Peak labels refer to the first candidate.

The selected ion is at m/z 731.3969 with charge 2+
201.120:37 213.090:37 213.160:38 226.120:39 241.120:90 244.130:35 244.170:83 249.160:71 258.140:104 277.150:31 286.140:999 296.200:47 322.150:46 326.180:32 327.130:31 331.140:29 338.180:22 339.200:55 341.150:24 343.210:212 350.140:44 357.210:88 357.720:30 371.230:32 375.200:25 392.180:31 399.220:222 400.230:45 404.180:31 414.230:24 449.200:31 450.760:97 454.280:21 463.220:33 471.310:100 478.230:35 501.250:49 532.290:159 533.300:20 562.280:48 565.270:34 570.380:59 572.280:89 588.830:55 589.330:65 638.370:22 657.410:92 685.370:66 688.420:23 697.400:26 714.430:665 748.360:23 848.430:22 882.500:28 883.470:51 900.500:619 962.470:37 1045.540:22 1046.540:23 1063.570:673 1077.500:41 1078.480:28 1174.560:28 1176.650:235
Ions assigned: 343.210 y(3), 471.310 y(4), 570.380 y(5), 657.410 y(6), 714.430 y(7), 357.720 y(7)(2+), 900.500 y(8), 450.760 y(8)(2+), 1063.570 y(9), 532.290 y(9)(2+), 1176.650 y(10), 588.830 y(10)(2+), 638.370 y(11)(2+), 286.140 b(3), 399.220 b(4), 562.280 b(5), 748.360 b(6), 326.180 y(3)-NH3, 454.280 y(4)-NH3, 697.400 y(7)-NH3, 882.500 y(8)-H2O, 883.470 y(8)-NH3, 1045.540 y(9)-H2O, 1046.540 y(9)-NH3, 258.140 a(3), 371.230 a(4), 213.160 internal-VI, 226.120 internal-GSV-H2O, 244.130 internal-GSV, 331.140 internal-WGS, 589.330 y(10)(2+)+i
Peptide: DAVIYWGSVKPAR
Confidence in the match: 0.99
Molecular formula: C68H104N18O18
Calculated mass: 1460.7776 Da
Precursor error: +1.1 ppm
Matched intensity: 78%
Bond coverage: 9 of 12
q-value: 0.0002
Protein: Retinol dehydrogenase 7 (Rdh7, P55006)
Residues: 303-315
Organism: Rattus norvegicus
Precursor neutral mass: 1460.779 Da
Termini: one end was not made by the enzyme

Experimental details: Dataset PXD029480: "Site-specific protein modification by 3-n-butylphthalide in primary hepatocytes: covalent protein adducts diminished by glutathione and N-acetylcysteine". The sample derives from Rattus norvegicus. Protease: trypsin. Mass spectrometer used: Q Exactive HF-X.